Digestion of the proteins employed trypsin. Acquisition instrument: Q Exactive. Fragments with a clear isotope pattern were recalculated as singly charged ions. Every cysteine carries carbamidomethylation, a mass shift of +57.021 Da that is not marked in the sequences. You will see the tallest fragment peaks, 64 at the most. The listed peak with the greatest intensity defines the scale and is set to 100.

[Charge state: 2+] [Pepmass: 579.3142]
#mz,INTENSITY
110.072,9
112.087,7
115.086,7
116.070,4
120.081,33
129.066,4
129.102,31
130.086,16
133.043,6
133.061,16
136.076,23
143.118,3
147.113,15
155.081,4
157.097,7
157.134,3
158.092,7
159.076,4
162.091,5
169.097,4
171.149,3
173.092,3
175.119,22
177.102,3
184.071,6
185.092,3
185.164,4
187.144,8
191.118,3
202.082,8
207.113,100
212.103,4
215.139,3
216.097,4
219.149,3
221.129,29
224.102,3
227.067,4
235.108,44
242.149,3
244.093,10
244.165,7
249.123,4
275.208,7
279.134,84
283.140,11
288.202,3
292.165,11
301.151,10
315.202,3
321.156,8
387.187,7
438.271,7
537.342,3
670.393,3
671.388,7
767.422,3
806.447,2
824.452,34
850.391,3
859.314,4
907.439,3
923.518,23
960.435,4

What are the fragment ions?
{"immonium F": 120.081, "y(1)-H2O": 129.102, "y(1)-NH3": 130.086, "immonium Y": 136.076, "y(1)": 147.113, "int. VG": 157.097, "int. GT": 159.076, "a(2)": 207.113, "b(2)": 235.108, "y(2)": 275.208, "int. YK": 292.165, "int. VGTE": 387.187, "y(3)": 438.271, "y(4)": 537.342, "y(6)": 767.422, "y(7)-H2O": 806.447, "y(7)": 824.452, "y(8)": 923.518}

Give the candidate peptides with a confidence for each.
SFVGTEVYKK
Confidence in the match: 99%
Also possible: none close

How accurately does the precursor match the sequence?
theoretical_mz=579.3137; error=+0.9 ppm.

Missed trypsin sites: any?
1 (after K9).

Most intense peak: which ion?
Peak at m/z 207.113, assigned a(2): the first 2 residues (SF), charge 1+, minus CO.

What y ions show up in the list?
y1, y2, y3, y4, y6, y7 and y8.